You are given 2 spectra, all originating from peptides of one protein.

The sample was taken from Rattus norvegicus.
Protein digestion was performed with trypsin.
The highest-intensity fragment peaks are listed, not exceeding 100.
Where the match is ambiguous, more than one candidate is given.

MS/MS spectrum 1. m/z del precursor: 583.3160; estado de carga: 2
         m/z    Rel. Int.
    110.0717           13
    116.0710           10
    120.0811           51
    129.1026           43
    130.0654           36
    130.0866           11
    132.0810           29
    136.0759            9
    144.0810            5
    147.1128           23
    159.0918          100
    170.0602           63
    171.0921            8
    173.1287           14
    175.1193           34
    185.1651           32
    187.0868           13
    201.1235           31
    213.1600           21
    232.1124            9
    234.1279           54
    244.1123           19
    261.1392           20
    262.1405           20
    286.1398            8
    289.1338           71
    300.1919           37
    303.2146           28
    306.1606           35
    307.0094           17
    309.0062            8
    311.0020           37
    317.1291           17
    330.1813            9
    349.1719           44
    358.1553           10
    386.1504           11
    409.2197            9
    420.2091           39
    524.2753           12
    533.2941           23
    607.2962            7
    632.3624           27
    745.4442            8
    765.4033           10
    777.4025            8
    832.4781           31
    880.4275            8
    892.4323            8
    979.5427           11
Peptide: WFSIVLASDK, firm, 99%
Interpreted peaks: 147.11 = y1, 262.14 = y2, 349.17 = y3, 420.21 = y4, 533.29 = y5, 632.36 = y6, 745.44 = y7, 832.48 = y8, 979.54 = y9, 129.10 = y1-H2O, 130.09 = y1-NH3, 306.16 = a2, 300.19 = int(SIV), 120.08 = F immonium, 159.09 = W immonium

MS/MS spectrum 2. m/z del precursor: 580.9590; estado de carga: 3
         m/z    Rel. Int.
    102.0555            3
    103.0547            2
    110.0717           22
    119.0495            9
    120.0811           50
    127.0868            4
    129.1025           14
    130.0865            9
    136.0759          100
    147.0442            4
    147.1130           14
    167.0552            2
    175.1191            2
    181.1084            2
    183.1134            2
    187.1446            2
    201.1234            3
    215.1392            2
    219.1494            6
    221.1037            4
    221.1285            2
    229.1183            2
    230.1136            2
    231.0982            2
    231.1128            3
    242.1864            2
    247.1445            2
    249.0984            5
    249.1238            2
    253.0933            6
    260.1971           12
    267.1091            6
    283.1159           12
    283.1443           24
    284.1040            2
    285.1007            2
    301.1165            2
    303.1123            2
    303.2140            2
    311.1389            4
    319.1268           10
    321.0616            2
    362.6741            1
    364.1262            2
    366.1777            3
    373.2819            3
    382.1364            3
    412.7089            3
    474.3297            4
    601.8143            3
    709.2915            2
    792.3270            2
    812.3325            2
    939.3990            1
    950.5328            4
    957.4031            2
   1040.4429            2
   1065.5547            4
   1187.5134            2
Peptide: YFVEHDGGNTFTILK, firm, 99%
Interpreted peaks: 147.11 = y1, 260.20 = y2, 373.28 = y3, 187.14 = y3²⁺, 474.33 = y4, 950.53 = y9, 1065.55 = y10, 601.81 = y11²⁺, 311.14 = b2, 129.10 = y1-H2O, 130.09 = y1-NH3, 242.19 = y2-H2O, 283.14 = a2, 201.12 = int(VE-CO), 215.14 = int(TI), 219.15 = int(FV-CO), 221.13 = int(TF-CO), 229.12 = int(VE), 231.11 = int(TF-H2O), 247.14 = int(FV), 249.10 = int(EH-H2O), 249.12 = int(TF), 253.09 = int(HD), 267.11 = int(EH), 364.13 = int(EHD-H2O), 366.18 = int(VEH), 382.14 = int(EHD), 102.06 = E immonium, 110.07 = H immonium, 120.08 = F immonium, 136.08 = Y immonium

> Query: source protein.
RCG31930 (Mup4, A0A8I6A4R9).

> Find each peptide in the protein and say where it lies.
WFSIVLASDK (38-47), YFVEHDGGNTFTILK (99-113).

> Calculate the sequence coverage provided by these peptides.
A total of 25 of 181 residues (14%).